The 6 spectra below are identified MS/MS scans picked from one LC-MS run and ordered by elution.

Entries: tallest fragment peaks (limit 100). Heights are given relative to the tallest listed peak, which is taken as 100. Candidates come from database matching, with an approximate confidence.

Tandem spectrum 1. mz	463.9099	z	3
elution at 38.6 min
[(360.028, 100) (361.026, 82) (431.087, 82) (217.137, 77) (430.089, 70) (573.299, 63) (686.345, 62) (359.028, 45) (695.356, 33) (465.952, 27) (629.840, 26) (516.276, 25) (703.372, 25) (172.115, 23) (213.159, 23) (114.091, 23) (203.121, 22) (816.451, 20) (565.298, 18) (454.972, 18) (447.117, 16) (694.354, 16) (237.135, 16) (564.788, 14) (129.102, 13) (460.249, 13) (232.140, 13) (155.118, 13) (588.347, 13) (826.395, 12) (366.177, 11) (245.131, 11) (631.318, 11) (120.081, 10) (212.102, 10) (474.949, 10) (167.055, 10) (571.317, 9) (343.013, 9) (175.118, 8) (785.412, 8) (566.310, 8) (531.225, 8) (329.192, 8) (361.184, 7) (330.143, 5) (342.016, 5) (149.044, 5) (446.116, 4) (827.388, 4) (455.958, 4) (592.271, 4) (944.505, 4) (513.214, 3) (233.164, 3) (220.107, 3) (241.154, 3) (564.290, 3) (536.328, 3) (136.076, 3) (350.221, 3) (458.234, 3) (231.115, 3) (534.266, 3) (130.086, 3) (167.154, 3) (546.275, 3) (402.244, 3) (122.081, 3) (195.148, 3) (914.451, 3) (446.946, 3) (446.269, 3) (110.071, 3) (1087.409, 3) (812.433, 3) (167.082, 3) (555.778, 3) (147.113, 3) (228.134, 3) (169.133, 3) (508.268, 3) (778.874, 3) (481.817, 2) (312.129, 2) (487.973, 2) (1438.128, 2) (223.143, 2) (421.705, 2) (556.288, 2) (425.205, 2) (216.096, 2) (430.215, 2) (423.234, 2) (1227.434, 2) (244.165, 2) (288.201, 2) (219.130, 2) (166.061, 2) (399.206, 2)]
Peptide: MINSQLDKVEGR
Est. probability: 99%
Alternatives: none close
Error: -0.2 ppm | Protein: Acyl-coenzyme A thioesterase THEM4 (THEM4, Q5T1C6)
Ion assignments:
* 217.137 = a2+
* 573.299 = y10++
* 686.345 = y6-NH3+
* 695.356 = precursor++
* 629.840 = y11++
* 516.276 = y9++
* 703.372 = y6+
* 816.451 = y7+
* 564.788 = y10-NH3++
* 460.249 = y4+
* 232.140 = y2+
* 588.347 = y5+
* 245.131 = b2+
* 571.317 = y5-NH3+
* 175.118 = y1+
* 361.184 = y3+
* 330.143 = int(NSQ)
* 944.505 = y8+
* 564.290 = y10-H2O++
* 458.234 = precursor-NH3+++
* 312.129 = int(NSQ-H2O)

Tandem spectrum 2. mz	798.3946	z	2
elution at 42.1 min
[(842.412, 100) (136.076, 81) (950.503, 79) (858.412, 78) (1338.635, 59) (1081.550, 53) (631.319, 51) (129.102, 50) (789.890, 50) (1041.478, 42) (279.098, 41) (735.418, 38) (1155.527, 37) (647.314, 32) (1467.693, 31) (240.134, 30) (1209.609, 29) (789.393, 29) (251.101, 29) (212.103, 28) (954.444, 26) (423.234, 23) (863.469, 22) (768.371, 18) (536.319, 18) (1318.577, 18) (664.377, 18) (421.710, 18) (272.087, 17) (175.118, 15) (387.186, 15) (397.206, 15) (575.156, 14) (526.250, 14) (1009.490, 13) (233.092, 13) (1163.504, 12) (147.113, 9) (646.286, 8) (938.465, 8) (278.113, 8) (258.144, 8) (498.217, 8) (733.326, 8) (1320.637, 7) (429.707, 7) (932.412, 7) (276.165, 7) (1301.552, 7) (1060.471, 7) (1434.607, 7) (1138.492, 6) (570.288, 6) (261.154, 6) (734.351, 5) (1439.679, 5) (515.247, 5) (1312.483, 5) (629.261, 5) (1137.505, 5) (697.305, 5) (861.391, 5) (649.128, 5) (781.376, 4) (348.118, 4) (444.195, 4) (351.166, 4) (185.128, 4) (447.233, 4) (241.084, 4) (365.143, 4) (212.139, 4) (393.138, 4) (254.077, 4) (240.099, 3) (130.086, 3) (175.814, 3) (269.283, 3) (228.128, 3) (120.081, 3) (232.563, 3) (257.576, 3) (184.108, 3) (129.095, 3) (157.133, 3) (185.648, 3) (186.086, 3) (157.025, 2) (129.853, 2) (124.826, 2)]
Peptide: KEEQMSQAQLFTR
Est. probability: 99%
Alternatives: none close
Error: -1.7 ppm | Protein: Acyl-coenzyme A thioesterase THEM4 (THEM4, Q5T1C6)
Ion assignments:
* 950.503 = y8+
* 1338.635 = y11+
* 1081.550 = y9+
* 789.890 = precursor-NH3++
* 735.418 = y6+
* 1155.527 = b10-H2O+
* 1467.693 = y12+
* 240.134 = b2-H2O+
* 1209.609 = y10+
* 789.393 = precursor-H2O++
* 423.234 = y3+
* 863.469 = y7+
* 536.319 = y4+
* 664.377 = y5+
* 175.118 = y1+
* 387.186 = b3+
* 646.286 = b5+
* 258.144 = b2+
* 498.217 = b4-NH3+
* 733.326 = b6+
* 1320.637 = b11+
* 932.412 = b8+
* 276.165 = y2+
* 1060.471 = b9+
* 734.351 = y12++
* 515.247 = b4+
* 629.261 = b5-NH3+
* 861.391 = b7+
* 120.081 = imm(F)

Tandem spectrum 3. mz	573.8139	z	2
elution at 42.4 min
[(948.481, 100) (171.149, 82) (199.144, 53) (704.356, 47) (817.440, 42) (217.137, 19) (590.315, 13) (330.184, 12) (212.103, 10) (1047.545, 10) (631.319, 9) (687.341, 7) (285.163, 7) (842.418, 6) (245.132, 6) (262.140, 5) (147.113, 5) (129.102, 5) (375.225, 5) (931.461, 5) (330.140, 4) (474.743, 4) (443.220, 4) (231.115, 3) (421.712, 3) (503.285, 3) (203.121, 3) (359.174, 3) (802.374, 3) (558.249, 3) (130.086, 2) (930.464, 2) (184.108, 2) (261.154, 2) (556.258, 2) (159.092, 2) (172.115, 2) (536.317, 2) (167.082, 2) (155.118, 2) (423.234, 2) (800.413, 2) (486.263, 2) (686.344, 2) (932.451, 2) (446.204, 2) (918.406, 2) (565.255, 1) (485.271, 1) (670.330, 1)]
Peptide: VVMINSQLDK
Est. probability: 99%
Alternatives: none close
Error: +1.6 ppm | Protein: Acyl-coenzyme A thioesterase THEM4 (THEM4, Q5T1C6)
Ion assignments:
* 948.481 = y8+
* 171.149 = a2+
* 199.144 = b2+
* 704.356 = y6+
* 817.440 = y7+
* 217.137 = int(MI-CO)
* 590.315 = y5+
* 330.184 = b3+
* 1047.545 = y9+
* 245.132 = int(MI)
* 262.140 = y2+
* 147.113 = y1+
* 129.102 = y1-H2O+
* 375.225 = y3+
* 931.461 = y8-NH3+
* 330.140 = int(NSQ)
* 474.743 = y8++
* 231.115 = int(VM)
* 503.285 = y4+
* 203.121 = int(VM-CO)
* 359.174 = int(MIN)
* 130.086 = y1-NH3+
* 930.464 = y8-H2O+
* 800.413 = y7-NH3+
* 686.344 = y6-H2O+
* 446.204 = int(MINS)
* 485.271 = y4-H2O+

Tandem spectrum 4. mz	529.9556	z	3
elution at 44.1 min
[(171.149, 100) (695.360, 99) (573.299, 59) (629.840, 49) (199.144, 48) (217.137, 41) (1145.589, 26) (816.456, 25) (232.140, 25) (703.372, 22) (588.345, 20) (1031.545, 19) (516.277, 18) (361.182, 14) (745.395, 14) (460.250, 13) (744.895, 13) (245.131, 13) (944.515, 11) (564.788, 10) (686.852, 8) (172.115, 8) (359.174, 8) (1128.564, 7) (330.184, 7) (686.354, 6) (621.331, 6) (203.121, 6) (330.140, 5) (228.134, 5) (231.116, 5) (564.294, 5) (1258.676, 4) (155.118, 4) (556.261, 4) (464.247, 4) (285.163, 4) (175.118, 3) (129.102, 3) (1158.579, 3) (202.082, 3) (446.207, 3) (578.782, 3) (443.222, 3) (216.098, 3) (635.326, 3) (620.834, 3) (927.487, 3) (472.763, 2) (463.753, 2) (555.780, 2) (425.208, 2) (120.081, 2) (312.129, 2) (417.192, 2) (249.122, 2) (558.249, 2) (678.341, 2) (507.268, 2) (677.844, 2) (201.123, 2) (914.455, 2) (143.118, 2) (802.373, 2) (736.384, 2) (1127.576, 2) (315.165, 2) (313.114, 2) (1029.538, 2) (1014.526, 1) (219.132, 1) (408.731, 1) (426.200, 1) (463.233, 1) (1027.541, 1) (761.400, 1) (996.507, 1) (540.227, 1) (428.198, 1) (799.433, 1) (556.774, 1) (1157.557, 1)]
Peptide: VVMINSQLDKVEGR
Est. probability: 99%
Alternatives: none close
Error: -0.0 ppm | Protein: Acyl-coenzyme A thioesterase THEM4 (THEM4, Q5T1C6)
Ion assignments:
* 171.149 = a2+
* 695.360 = y12++
* 573.299 = y10++
* 629.840 = y11++
* 199.144 = b2+
* 217.137 = int(MI-CO)
* 1145.589 = y10+
* 816.456 = y7+
* 232.140 = y2+
* 703.372 = y6+
* 588.345 = y5+
* 1031.545 = y9+
* 516.277 = y9++
* 361.182 = y3+
* 745.395 = y13++ M+1
* 460.250 = y4+
* 744.895 = y13++
* 245.131 = int(MI)
* 944.515 = y8+
* 564.788 = y10-NH3++
* 686.852 = y12-NH3++
* 359.174 = int(MIN)
* 1128.564 = y10-NH3+
* 330.184 = b3+
* 621.331 = y11-NH3++
* 203.121 = int(VM-CO)
* 330.140 = int(NSQ)
* 228.134 = int(IN)
* 231.116 = int(VM)
* 564.294 = y10-H2O++
* 1258.676 = y11+
* 464.247 = y8-NH3++
* 175.118 = y1+
* 202.082 = int(NS)
* 446.207 = int(MINS)
* 443.222 = y4-NH3+
* 216.098 = int(SQ)
* 620.834 = y11-H2O++
* 927.487 = y8-NH3+
* 472.763 = y8++
* 463.753 = y8-H2O++
* 312.129 = int(NSQ-H2O)
* 507.268 = y9-H2O++
* 736.384 = y13-NH3++
* 1127.576 = y10-H2O+
* 315.165 = int(INS)
* 1014.526 = y9-NH3+
* 408.731 = y7++
* 799.433 = y7-NH3+

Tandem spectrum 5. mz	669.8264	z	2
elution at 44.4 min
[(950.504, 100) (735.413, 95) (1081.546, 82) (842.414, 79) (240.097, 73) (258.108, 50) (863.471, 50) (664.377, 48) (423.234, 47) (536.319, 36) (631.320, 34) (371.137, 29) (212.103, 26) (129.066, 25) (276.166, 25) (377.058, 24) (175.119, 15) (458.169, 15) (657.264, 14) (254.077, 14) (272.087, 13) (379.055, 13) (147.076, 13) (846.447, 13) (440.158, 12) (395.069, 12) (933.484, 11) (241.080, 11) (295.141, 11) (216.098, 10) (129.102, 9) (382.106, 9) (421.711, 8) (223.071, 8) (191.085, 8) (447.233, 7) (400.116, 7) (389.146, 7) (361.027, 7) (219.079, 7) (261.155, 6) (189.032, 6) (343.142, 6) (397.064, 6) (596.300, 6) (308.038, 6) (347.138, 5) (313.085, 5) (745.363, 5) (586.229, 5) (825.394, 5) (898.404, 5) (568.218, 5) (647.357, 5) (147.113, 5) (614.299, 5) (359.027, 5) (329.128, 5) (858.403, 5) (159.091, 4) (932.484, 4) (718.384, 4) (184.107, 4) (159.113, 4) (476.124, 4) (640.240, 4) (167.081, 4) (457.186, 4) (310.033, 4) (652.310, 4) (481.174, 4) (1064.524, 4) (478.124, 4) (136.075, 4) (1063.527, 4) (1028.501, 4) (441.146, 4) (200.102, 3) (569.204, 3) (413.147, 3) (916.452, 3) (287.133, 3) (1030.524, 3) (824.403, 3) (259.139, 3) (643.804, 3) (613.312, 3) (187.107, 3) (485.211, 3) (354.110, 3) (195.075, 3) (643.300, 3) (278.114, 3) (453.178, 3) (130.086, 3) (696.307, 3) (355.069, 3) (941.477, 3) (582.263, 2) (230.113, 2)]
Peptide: EQMSQAQLFTR
Est. probability: 99%
Alternatives: none close
Error: -1.1 ppm | Protein: Acyl-coenzyme A thioesterase THEM4 (THEM4, Q5T1C6)
Ion assignments:
* 950.504 = y8+
* 735.413 = y6+
* 1081.546 = y9+
* 240.097 = b2-H2O+
* 258.108 = b2+
* 863.471 = y7+
* 664.377 = y5+
* 423.234 = y3+
* 536.319 = y4+
* 371.137 = b3-H2O+
* 276.166 = y2+
* 175.119 = y1+
* 458.169 = b4-H2O+
* 657.264 = b6-H2O+
* 846.447 = y7-NH3+
* 933.484 = y8-NH3+
* 241.080 = b2-NH3+
* 216.098 = int(SQ)
* 191.085 = int(MS-CO)
* 389.146 = b3+
* 219.079 = int(MS)
* 596.300 = y10-H2O++
* 347.138 = int(QMS)
* 586.229 = b5-H2O+
* 898.404 = b8-H2O+
* 647.357 = y5-NH3+
* 329.128 = int(QMS-H2O)
* 718.384 = y6-NH3+
* 1064.524 = y9-NH3+
* 1063.527 = y9-H2O+
* 200.102 = int(QA)
* 287.133 = int(SQA)
* 259.139 = y2-NH3+
* 230.113 = a2+

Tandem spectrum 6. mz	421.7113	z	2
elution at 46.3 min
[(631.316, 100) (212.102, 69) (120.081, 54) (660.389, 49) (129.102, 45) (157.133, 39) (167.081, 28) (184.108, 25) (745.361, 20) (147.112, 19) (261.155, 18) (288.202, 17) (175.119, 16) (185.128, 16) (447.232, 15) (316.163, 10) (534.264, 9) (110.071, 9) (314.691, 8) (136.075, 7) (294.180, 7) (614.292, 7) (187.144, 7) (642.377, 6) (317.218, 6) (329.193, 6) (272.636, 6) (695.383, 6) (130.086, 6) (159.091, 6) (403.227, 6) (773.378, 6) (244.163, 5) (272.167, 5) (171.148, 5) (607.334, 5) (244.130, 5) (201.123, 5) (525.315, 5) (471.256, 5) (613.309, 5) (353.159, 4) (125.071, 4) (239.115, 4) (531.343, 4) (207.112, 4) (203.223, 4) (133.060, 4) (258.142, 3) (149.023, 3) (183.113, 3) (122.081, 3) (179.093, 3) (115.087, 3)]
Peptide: PNPSWNK
Est. probability: 99%
Alternatives: none close
Error: -0.2 ppm | Protein: Acyl-coenzyme A thioesterase THEM4 (THEM4, Q5T1C6)
Ion assignments:
* 631.316 = y5+
* 212.102 = b2+
* 129.102 = y1-H2O+
* 184.108 = a2+
* 745.361 = y6+
* 147.112 = y1+
* 261.155 = y2+
* 447.232 = y3+
* 316.163 = y5++
* 534.264 = y4+
* 614.292 = y5-NH3+
* 130.086 = y1-NH3+
* 159.091 = imm(W)
* 244.130 = y2-NH3+
* 613.309 = y5-H2O+

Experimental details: Species of origin: Homo sapiens. Fragmentation = HCD.